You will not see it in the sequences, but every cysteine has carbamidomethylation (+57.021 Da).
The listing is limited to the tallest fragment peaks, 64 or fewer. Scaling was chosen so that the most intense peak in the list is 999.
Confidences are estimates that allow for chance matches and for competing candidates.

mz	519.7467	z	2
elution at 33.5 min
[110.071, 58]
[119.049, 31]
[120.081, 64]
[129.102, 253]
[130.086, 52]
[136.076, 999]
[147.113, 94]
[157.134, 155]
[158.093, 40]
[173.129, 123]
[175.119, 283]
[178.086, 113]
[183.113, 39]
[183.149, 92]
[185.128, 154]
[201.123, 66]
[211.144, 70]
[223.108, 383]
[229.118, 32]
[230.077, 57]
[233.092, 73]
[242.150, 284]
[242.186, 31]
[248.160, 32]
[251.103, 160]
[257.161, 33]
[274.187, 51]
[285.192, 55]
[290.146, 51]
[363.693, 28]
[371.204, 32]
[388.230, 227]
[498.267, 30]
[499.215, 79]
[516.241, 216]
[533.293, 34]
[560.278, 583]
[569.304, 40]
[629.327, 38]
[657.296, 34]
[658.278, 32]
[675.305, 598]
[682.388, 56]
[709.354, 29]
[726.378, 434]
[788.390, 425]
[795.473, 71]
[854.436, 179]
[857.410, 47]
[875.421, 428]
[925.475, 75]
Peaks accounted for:
175.12 → y1
274.19 → y2
388.23 → y3
560.28 → y5
675.31 → y6
788.39 → y7
875.42 → y8
251.10 → b2
158.09 → y1-17
257.16 → y2-17
371.20 → y3-17
657.30 → y6-18
658.28 → y6-17
857.41 → y8-18
233.09 → b2-18
223.11 → a2
173.13 → int(SL-28)
183.11 → int(SL-18)
201.12 → int(SL)
229.12 → int(LD)
230.08 → int(DN)
136.08 → Imm-Y
Proposed sequence: YSLDGDNVR
Assignment confidence: 99%
Modified residues: none
Error: +1.0 ppm
Source protein: Bifunctional 3'-phosphoadenosine 5'-phosphosulfate synthase 2 (PAPSS2, O95340)
Residues: 74-82
Residues the ladder does not order: G5-D6

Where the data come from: Derived from Homo sapiens. How were the ions fragmented? By HCD.